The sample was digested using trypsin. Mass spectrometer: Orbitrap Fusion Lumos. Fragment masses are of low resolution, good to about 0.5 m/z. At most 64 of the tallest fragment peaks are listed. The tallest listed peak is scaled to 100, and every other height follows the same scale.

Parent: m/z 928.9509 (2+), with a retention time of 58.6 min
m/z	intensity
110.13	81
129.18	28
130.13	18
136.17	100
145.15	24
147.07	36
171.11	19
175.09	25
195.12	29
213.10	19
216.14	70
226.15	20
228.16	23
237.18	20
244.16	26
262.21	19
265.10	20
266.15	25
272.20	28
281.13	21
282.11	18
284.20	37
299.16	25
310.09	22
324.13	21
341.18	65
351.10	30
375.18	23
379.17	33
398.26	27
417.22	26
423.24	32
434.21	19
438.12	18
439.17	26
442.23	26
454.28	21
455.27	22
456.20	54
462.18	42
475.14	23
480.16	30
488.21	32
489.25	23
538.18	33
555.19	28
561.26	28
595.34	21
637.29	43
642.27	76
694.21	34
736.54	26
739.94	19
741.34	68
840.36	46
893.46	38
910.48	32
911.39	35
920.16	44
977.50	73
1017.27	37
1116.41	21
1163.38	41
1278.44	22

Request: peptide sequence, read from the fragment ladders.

The neutral mass calculated from the precursor m/z 928.9509 and charge 2+ is 1855.887 Da.

For the y series, read from the C-terminus and start from water plus a proton (19.018):
y1 147.07: +128.05 = K/Q
y2 284.20: +137.13 = H
y3 341.18: +56.98 = G
y4 456.20: +115.02 = D
y5 555.19: +98.99 = V
y6 642.27: +87.08 = S
y7 741.34: +99.07 = V
y8 840.36: +99.02 = V
y9 977.50: +137.14 = H
y10 1163.38: +185.88 = W
y11 1278.44: +115.06 = D
What remains between the final y ion and the whole peptide (MH+)? 578.45 = a gap, left open

b series, read from the N-terminus, starting from a proton (1.007):
b2 145.15: +144.14 = tentatively G + S, order unknown
b3 216.14: +70.99 = A
b4 379.17: +163.03 = Y
b5 480.16: +100.99 = T
b7 694.21: +214.05 = tentatively D + V, or L/I + T, order unknown
b9 1017.27: +323.06 = tentatively C(+57.02) + Y, or H + W, order unknown
b10 1116.41: +99.14 = V

Across the two ladders, b 480.16 to the complement of y 1278.44: 99.30 = V

So far the sequence reads [144.14 Da]AYTVDWHVVSVDGH(K/Q), with masses in place of the unread parts.

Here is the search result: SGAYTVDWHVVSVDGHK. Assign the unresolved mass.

144.14 Da is SG, whose residues add up to 144.053.
Total: 1855.885 Da calculated, 1855.887 Da from the precursor.

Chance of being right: 0.99
Peak identities: Y immonium at 136.17, H immonium at 110.13, y6 at 642.27, y9 at 977.50, b3 at 216.14, y7 at 741.34, y3 at 341.18, y4 at 456.20, y8 at 840.36, p-H2O^2 at 920.16, b5-H2O at 462.18, y10 at 1163.38, b9 at 1017.27, y2 at 284.20, y1 at 147.07, b7 at 694.21, b4 at 379.17, y5-NH3 at 538.18, b5 at 480.16, a4 at 351.10, b6-H2O at 561.26, y5 at 555.19, y4-NH3 at 439.17, y2-H2O at 266.15, b2 at 145.15, y11 at 1278.44, b10 at 1116.41, y3-NH3 at 324.13, y13^2 at 739.94, y4-H2O at 438.12